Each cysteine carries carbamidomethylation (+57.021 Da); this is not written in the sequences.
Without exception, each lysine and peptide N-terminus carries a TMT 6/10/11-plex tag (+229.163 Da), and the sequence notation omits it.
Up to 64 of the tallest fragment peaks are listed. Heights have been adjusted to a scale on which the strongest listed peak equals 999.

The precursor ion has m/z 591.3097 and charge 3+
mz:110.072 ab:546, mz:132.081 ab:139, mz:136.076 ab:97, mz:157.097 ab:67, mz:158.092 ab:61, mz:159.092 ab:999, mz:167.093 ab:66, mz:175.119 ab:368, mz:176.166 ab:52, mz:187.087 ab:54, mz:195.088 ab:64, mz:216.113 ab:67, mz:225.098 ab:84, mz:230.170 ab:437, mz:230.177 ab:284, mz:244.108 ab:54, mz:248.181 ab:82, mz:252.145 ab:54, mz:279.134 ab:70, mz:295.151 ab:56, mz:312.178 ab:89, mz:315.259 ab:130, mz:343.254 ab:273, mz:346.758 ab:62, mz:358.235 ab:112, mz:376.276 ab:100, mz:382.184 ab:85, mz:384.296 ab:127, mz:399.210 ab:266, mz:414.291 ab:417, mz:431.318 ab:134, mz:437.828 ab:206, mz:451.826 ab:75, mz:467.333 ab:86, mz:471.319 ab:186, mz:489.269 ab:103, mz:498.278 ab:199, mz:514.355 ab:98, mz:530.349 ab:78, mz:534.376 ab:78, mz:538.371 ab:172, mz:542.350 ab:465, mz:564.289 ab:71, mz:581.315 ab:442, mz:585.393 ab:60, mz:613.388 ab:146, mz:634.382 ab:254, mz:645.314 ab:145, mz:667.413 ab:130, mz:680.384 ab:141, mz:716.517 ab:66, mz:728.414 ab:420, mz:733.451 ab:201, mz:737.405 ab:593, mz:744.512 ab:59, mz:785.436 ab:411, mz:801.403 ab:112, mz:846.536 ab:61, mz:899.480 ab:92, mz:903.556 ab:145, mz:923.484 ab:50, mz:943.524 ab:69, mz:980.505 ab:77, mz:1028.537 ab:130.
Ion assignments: 175.119 -> y1 +R; 312.178 -> y2 +H; 399.210 -> y3 +S; 498.278 -> y4 +V; 645.314 -> y5 +M(+15.99); 801.403 -> y7 +GV; 343.254 -> b1 +L; 414.291 -> b2 +A; 542.350 -> b3 +Q; 613.388 -> b4 +A; 728.414 -> b5 +N(+0.98); 785.436 -> b6 +G; 1028.537 -> b8 +WG; 158.092 -> y1-NH3; 295.151 -> y2-NH3; 382.184 -> y3-NH3; 581.315 -> y5-CH4SO; 680.384 -> y6-CH4SO; 737.405 -> y7-CH4SO; 923.484 -> y8-CH4SO; 980.505 -> y9-CH4SO; 315.259 -> a1; 514.355 -> a3; 585.393 -> a4; 157.097 -> internal GV; 216.113 -> internal GW-CO; 225.098 -> internal SH; 244.108 -> internal GW; 110.072 -> Imm-H; 159.092 -> Imm-W; 230.170 -> intact tag
Potential peptides:
1. LAQAN(+0.98)GWGVM(+15.99)VSHR, 0.99
Modified residues: deamidation on N5 and oxidation on M10
Calculated mass: 1770.9038 Da
Precursor error: +1.9 ppm
Share of listed intensity explained: 67%
Cleavages seen: 13 of 13
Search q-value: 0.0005
Protein: Alpha-enolase (ENO1, P06733)
Residues: 359-372
Species: Homo sapiens

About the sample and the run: The specimen is from Homo sapiens. The sample: run type: fraction series; material: cells; fraction: 6. The digesting enzyme was trypsin. The spectra come from Q Exactive HF, and fragmentation was by HCD.